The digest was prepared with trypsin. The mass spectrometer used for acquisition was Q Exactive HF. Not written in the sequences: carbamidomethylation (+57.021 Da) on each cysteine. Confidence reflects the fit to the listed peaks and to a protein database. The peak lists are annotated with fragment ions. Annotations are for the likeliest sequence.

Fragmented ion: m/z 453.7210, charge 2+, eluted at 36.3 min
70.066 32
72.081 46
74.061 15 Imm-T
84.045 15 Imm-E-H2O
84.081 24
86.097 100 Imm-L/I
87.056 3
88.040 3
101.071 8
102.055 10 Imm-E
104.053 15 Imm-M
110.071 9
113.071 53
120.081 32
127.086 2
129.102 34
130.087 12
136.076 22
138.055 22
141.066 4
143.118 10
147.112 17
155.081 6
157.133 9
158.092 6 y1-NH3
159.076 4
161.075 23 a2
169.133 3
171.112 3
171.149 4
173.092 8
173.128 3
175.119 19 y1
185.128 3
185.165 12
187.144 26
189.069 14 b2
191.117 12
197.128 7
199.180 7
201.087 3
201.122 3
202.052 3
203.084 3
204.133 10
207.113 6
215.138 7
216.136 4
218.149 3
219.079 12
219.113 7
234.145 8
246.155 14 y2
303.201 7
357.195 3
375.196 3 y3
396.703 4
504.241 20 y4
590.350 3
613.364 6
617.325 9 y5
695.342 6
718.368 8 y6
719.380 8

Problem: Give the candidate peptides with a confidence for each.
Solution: GMTIEEAR - 0.99

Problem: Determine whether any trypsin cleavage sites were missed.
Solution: No site was missed.

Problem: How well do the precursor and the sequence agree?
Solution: Since the calculated m/z is 453.7211, the error works out to -0.2 ppm.

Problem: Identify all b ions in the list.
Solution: b2.